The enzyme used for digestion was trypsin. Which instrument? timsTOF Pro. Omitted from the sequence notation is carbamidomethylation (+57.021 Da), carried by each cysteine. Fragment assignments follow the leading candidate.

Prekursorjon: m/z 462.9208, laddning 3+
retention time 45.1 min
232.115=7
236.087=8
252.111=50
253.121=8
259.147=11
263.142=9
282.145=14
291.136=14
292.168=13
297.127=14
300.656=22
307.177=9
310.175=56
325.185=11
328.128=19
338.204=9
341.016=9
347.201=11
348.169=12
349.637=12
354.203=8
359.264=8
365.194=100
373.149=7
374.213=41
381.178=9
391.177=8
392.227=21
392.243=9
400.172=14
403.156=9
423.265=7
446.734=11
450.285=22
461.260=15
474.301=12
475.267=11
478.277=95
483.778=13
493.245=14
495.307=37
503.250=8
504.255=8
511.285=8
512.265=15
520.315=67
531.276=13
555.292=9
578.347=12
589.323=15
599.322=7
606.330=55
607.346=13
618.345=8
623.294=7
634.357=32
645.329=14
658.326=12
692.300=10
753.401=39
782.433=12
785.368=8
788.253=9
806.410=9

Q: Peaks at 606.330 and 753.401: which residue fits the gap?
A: That is a gap of 147.071, so it matches phenylalanine (F) (residue mass 147.068).

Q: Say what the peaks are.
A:
310.175	y2
423.265	y3
520.315	y4
634.357	y5
252.111	b2
365.194	b3
478.277	b4
606.330	b5
753.401	b6
292.168	y2-H2O
446.734	y7-NH3^2
348.169	b3-NH3
450.285	a4
325.185	internal NPL

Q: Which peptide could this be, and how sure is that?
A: NHLIQFNPLYK
Match confidence: 99%

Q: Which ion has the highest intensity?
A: The ion b3 accounts for m/z 365.194: the first 3 residues (NHL), charge 1+.